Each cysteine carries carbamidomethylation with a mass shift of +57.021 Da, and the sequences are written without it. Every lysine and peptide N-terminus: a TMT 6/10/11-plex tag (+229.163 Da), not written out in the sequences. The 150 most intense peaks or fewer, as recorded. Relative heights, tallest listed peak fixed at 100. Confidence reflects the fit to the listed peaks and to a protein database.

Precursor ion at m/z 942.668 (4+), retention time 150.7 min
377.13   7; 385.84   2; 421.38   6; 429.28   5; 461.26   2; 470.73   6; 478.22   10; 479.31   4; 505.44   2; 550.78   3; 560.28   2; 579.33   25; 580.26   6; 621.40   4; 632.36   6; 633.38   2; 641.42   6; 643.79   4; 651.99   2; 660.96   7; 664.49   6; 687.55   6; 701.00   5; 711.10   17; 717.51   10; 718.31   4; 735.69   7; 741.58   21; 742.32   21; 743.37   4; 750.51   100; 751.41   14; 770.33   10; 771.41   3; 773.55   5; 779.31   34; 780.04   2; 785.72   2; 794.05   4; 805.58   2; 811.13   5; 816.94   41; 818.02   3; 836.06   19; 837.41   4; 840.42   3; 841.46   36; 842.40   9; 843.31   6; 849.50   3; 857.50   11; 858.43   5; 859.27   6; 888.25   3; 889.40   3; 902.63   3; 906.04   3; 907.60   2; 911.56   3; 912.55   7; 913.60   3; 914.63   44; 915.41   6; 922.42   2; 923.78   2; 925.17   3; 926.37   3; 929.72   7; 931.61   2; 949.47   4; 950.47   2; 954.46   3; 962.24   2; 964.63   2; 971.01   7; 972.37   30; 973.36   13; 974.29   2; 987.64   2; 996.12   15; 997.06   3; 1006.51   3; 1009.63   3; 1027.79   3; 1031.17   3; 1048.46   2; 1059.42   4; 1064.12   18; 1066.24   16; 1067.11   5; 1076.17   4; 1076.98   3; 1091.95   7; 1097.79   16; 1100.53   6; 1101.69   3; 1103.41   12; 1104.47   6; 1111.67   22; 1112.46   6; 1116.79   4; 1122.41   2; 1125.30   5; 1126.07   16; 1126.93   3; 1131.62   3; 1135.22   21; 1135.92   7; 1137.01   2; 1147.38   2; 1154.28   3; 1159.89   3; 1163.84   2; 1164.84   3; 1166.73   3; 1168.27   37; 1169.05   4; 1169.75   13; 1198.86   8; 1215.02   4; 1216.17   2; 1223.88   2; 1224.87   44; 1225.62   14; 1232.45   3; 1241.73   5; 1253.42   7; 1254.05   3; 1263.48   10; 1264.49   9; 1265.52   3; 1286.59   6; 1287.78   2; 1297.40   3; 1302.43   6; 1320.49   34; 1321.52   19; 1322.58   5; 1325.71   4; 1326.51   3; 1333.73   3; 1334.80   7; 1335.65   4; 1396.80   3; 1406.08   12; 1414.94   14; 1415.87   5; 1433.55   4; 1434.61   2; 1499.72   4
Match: AGAPDEAVCGENVSQIYCALLGCMDDYTTDSR (prob. 99%)
PTMs: only the fixed ones
Elemental formula: C152[13C]4H244N41[15N]O58S4
Monoisotopic mass: 3766.6422 Da
Explained intensity: 52%
Backbone bonds with an ion: 21 of 31
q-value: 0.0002
Protein match: Tubulin-specific chaperone D (TBCD, Q9BTW9)
Observed mass: 3766.643 Da
Peak identities:
y3	377.13
y4	478.22
y5	579.33
y6	742.32
y7	857.50
y8	972.37
y9	1103.41
y10	1263.48
y11	1320.49
y12	1433.55
y12^2	717.51
y19^2	1135.22
y24^2	1414.94
b3	429.28
b5	641.42
b6	770.33
b7	841.46
b9	1100.53
b11	1286.59
b13^2	750.51
b16^2	914.63
b17^2	996.12
b19^2	1111.67
b20^2	1168.27
b21^2	1224.87
y19-18^2	1126.07
y24-17^2 or y24-18^2	1406.08
y4 13C	479.31
y5 13C	580.26
y6 13C	743.37
b6 13C	771.41
b7 13C	842.40
y7 13C	858.43
y8 13C	973.36
b9 13C	1101.69
y9 13C	1104.47
y10 13C	1264.49
b11 13C	1287.78
y11 13C	1321.52
y12 13C	1434.61

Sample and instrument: The sample was prepared from Homo sapiens. Sample conditions: fraction: 2. Proteins were proteolysed with trypsin. MS instrument: Orbitrap Fusion Lumos | fragmentation: CID. Fragment tolerance: 0.5 m/z.